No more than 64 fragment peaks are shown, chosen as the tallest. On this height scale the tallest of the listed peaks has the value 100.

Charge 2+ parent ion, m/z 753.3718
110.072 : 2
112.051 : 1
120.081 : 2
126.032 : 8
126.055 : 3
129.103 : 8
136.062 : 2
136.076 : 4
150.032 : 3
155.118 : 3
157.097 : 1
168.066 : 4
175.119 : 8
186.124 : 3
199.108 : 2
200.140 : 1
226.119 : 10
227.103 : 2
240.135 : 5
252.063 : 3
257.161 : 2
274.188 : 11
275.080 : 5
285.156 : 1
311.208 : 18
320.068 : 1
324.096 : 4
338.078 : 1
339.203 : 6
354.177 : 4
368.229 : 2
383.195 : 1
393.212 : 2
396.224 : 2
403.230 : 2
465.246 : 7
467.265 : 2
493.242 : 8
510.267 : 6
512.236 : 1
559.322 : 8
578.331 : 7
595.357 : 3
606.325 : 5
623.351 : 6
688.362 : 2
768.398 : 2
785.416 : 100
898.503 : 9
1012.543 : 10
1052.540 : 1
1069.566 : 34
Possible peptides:
  GVS(+79.97)LGNIPEGVEVR - 99%
Mods: phosphorylation on S3
Calculated mass: 1504.7287 Da
Intensity explained: 69%
Cleavages seen: 11 of 13
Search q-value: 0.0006
Protein match: EF-hand domain-containing protein (A0A913X465)
Residues: 85-98
Species: Exaiptasia diaphana
Measured neutral mass: 1504.729 Da
Matched peaks:
mz,ion
129.103,a2
157.097,b2
175.119,y1
199.108,int PE-CO
226.119,b3-H3PO4
227.103,int PE
257.161,y2-NH3
274.188,y2
285.156,int LGN
324.096,b3
339.203,b4-H3PO4
383.195,int PEGV
393.212,y7++
396.224,b5-H3PO4
403.230,y3
510.267,b6-H3PO4
512.236,int PEGVE
559.322,y5
623.351,b7-H3PO4
688.362,y6
785.416,y7
898.503,y8
1012.543,y9
1052.540,y10-NH3
1069.566,y10

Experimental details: The sample under study is from Exaiptasia diaphana. Experimental condition: material: whole anemones; extract: TiO2 phosphopeptide enrichment after high pH fractionation. Cleaved with trypsin. Note that fragments of known charge are reported as if singly charged.